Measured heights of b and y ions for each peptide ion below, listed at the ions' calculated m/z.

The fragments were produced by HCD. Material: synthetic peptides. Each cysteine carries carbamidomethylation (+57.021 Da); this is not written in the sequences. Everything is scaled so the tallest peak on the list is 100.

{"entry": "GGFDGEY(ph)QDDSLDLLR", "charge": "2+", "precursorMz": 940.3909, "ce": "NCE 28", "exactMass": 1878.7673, "Mz": [175.119,262.119,288.203,377.146,401.287,434.167,516.314,563.210,629.398,659.290,716.430,752.322,806.239,809.835,831.457,946.484,1049.325,1074.543,1317.572,1446.615,1503.636,1618.663], "height": [52,14,38,32,53,7,58,6,27,5,55,14,7,15,48,100,4,77,94,6,41,7], "label": ["y(1)","b(3)","y(2)","b(4)","y(3)","b(5)","y(4)","b(6)","y(5)","y(10)^2","y(6)","y(12)^2","b(7)","y(13)^2","y(7)","y(8)","b(9)","y(9)","y(10)","y(11)","y(12)","y(13)"]}

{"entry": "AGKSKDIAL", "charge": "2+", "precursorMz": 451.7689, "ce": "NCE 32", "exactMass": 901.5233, "Mz": [129.066,132.102,203.139,257.161,294.161,316.223,344.193,350.703,386.222,387.740,416.250,472.288,559.345,587.315,646.377,700.399,771.436,774.472,831.493], "height": [17,100,86,13,22,3,14,29,21,11,41,16,10,56,60,86,44,11,13], "label": ["b(2)","y(1)","y(2)","b(3)","b(6)^2","y(3)","b(4)","b(7)^2","b(8)^2","y(7)^2","y(8)^2","b(5)","y(5)","b(6)","y(6)","b(7)","b(8)","y(7)","y(8)"]}

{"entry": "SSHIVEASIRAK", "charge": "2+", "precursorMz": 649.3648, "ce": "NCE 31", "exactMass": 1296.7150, "Mz": [147.113,218.150,312.130,374.251,425.214,487.335,524.283,540.793,562.333,574.367,576.312,605.849,645.404,653.325,724.362,774.447,873.515,986.599,1080.580,1123.658], "height": [3,1,81,3,46,3,16,4,43,11,3,8,25,8,4,45,100,40,1,1], "label": ["y(1)","y(2)","b(3)","y(3)","b(4)","y(4)","b(5)","b(10)^2","y(10)^2","y(5)","b(11)^2","y(11)^2","y(6)","b(6)","b(7)","y(7)","y(8)","y(9)","b(10)","y(10)"]}

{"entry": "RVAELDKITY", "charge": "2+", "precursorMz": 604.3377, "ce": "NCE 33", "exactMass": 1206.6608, "Mz": [182.081,256.177,283.129,327.214,396.213,406.735,456.257,463.277,513.801,524.308,569.341,684.367,812.462,925.547], "height": [21,2,58,4,2,5,22,54,37,3,30,100,72,22], "label": ["y(1)","b(2)","y(2)","b(3)","y(3)","b(7)^2","b(4)","b(8)^2","b(9)^2","y(4)","b(5)","b(6)","b(7)","b(8)"]}

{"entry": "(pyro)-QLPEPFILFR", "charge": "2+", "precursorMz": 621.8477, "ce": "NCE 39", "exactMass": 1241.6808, "Mz": [175.119,225.123,322.187,396.742,435.271,451.219,548.271,548.355,695.424,792.477,921.508,1018.572], "height": [21,5,14,15,25,2,1,28,26,100,9,5], "label": ["y(1)","b(2)","y(2)","y(6)^2","y(3)","b(4)","b(5)","y(4)","y(5)","y(6)","b(8)","y(8)"]}

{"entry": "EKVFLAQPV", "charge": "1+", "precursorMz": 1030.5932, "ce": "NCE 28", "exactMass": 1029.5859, "Mz": [215.139,357.213,504.282,617.366,688.403,816.461], "height": [11,10,14,14,34,100], "label": ["y(2)","b(3)","b(4)","b(5)","b(6)","b(7)"]}

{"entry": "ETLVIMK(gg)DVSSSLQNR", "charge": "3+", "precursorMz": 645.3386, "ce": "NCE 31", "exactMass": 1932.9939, "Mz": [175.119,231.098,265.656,289.162,344.182,352.688,417.220,443.250,530.305,556.334,617.337,624.321,689.841,704.369,746.383,791.401,795.917,852.459,890.469,1005.496,1247.634,1378.674], "height": [10,13,2,9,19,2,21,13,18,3,32,42,59,46,43,100,21,8,24,51,11,5], "label": ["y(1)","b(2)","y(4)^2","y(2)","b(3)","y(6)^2","y(3)","b(4)","y(4)","b(5)","y(5)","y(10)^2","y(11)^2","y(6)","y(12)^2","y(7)","y(13)^2","y(14)^2","y(8)","y(9)","y(10)","y(11)"]}

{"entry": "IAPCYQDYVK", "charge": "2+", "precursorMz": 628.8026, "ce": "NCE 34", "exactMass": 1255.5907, "Mz": [147.113,185.128,246.181,409.245,488.216,524.271,536.742,572.261,652.330,815.393,975.424,1072.477,1143.514], "height": [29,19,11,19,6,14,100,3,11,41,45,26,2], "label": ["y(1)","b(2)","y(2)","y(3)","y(7)^2","y(4)","y(8)^2","y(9)^2","y(5)","y(6)","y(7)","y(8)","y(9)"]}

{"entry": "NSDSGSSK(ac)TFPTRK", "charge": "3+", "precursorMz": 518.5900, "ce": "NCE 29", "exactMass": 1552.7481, "Mz": [147.113,202.082,251.161,303.214,317.109,324.695,375.219,404.141,404.262,460.272,501.314,503.788,547.304,575.814,619.330,635.227,648.383,676.844,720.360,749.430,919.536,1006.568,1093.600,1150.621], "height": [7,31,9,2,5,6,2,2,4,7,92,23,32,70,100,1,34,91,54,44,9,9,2,2], "label": ["y(1)","b(2)","y(4)^2","y(2)","b(3)","y(5)^2","y(6)^2","b(4)","y(3)","y(7)^2","y(4)","y(8)^2","y(9)^2","y(10)^2","y(11)^2","b(7)","y(5)","y(12)^2","y(13)^2","y(6)","y(7)","y(8)","y(9)","y(10)"]}